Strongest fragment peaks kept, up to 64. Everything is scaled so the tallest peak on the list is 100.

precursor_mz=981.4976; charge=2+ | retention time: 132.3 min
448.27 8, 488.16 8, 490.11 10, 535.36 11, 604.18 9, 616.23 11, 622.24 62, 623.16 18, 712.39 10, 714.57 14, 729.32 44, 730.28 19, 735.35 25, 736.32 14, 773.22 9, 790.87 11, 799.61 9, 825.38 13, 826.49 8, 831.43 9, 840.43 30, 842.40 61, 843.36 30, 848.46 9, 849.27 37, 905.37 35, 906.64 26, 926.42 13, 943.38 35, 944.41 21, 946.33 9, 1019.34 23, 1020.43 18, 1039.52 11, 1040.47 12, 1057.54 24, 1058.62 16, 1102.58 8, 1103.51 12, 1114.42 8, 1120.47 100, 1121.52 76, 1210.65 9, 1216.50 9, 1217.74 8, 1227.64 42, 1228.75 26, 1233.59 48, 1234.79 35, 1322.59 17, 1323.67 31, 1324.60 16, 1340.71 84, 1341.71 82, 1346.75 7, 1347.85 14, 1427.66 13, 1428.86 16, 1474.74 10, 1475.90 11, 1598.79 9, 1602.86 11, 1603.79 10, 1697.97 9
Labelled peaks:
448.27 → y4
622.24 → y6 +SS
735.35 → y7 +I
848.46 → y8 +L
905.37 → y9 +G
1019.34 → y10 +N
1120.47 → y11 +T
1233.59 → y12 +L
1346.75 → y13 +L
1474.74 → y14 +Q
1602.86 → y15 +Q
488.16 → b4
616.23 → b5 +Q
729.32 → b6 +L
842.40 → b7 +L
943.38 → b8 +T
1057.54 → b9 +N
1114.42 → b10 +G
1227.64 → b11 +L
1340.71 → b12 +I
1427.66 → b13 +S
604.18 → y6-H2O
831.43 → y8-NH3
1103.51 → y11-NH3
712.39 → b6-NH3
825.38 → b7-NH3
926.42 → b8-NH3
1039.52 → b9-H2O
1040.47 → b9-NH3
1210.65 → b11-NH3
1322.59 → b12-H2O
1323.67 → b12-NH3
1598.79 → b15-NH3
1697.97 → y16-H2O or b16-NH3
623.16 → y6 iso1
730.28 → b6 iso1
736.32 → y7 iso1
826.49 → b7-NH3 iso1
843.36 → b7 iso1
944.41 → b8 iso1
1020.43 → y10 iso1
1058.62 → b9 iso1
1121.52 → y11 iso1
1228.75 → b11 iso1
1234.79 → y12 iso1
1324.60 → b12-NH3 iso1
1341.71 → b12 iso1
1475.90 → y14 iso1
1603.79 → y15 iso1
Call: DMIQQLLTNGLISSTVDN
Posterior probability: 0.99
Modifications: none
Calculated monoisotopic mass: 1960.9776 Da
Error: +1.6 ppm
Bond coverage: 12 of 17
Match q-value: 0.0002
Protein match: Lysophospholipase 1 (plb1, P78854)
Protein's organism: Schizosaccharomyces pombe
Neutral mass: 1960.981 Da
Order taken from the database: D1-I3, T15-N18

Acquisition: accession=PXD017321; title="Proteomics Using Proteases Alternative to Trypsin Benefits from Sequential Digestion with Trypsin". Source species: Schizosaccharomyces pombe OY26. For these measurements the instrument was LTQ Orbitrap Elite and fragmentation was done by CID. The fragment scans are low resolution (about ±0.5 m/z).